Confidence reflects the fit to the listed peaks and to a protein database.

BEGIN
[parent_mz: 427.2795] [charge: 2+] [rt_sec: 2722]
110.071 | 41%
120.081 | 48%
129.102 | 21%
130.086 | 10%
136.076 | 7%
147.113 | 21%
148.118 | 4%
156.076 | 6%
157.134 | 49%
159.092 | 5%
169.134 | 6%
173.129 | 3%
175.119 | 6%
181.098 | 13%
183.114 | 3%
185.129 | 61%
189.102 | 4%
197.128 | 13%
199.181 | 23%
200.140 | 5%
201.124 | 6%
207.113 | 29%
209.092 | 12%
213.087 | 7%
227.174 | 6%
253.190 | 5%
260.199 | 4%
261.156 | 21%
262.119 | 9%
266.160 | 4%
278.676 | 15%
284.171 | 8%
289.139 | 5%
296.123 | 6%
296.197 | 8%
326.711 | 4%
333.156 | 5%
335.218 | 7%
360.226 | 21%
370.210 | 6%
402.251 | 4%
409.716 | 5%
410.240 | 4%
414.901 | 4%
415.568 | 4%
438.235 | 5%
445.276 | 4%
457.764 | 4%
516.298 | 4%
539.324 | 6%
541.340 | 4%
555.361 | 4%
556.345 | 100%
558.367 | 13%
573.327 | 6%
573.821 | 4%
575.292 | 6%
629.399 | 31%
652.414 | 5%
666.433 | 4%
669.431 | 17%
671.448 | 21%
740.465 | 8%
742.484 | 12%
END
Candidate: LAIPVVNK (prob. 0.99)
PTMs: none; Mass error: +1.4 ppm; Bond coverage: 6 of 7; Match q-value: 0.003; Observed mass: 852.544 Da; Specificity: one end was not made by the enzyme; Order not fixed by the main ion series: P4-V5
Annotated peaks:
ion	m/z
y1-H2O	129.10
y1-NH3	130.09
y1	147.11
a2	157.13
int. PV-CO	169.13
b2	185.13
int. PV	197.13
y2	261.16
y5 2+	278.68
int. PVV	296.20
y6 2+	335.22
y3	360.23
int. PVVN	410.24
y5-NH3	539.32
y5	556.35
y6	669.43
y7	740.47

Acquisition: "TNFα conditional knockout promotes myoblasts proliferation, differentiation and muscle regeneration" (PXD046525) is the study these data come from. The sample material stems from Mus musculus. Sample conditions: material: primary myoblasts; genotype: floxed control (Tnf flox); time: 2 days differentiation; extract: cytoplasmic protein fraction. Protease for the digest: trypsin. Fragmentation by HCD; spectra measured on Orbitrap Exploris 480.